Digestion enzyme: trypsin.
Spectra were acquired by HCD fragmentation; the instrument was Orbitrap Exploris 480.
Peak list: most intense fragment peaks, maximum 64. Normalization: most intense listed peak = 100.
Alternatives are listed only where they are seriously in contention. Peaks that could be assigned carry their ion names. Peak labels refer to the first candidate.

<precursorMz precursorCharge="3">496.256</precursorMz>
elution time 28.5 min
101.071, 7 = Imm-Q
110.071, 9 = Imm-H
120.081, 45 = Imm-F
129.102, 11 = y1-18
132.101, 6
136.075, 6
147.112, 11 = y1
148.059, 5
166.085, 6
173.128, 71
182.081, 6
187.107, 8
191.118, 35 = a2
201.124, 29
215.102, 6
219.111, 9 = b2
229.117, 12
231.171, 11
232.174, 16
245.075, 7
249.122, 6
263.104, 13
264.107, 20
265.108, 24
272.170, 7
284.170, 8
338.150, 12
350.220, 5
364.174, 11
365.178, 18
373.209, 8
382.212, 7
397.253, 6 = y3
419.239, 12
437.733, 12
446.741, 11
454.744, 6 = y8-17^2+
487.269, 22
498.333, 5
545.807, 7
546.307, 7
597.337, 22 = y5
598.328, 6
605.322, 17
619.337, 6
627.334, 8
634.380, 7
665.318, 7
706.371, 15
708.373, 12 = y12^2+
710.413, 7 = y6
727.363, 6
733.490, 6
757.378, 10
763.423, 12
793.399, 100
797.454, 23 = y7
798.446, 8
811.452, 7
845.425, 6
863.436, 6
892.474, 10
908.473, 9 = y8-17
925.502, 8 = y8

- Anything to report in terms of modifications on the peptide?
  No, there is none to report.

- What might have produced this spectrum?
  1. AFEDVQSIAEHLK - 0.99

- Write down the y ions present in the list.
  y1, y3, y5, y6, y7, y8 and y12.

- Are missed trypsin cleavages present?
  There are none.

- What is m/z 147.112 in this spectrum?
  At m/z 147.112 the ion is y1, which denotes the last residue (K), charge 1+.

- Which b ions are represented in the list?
  b2.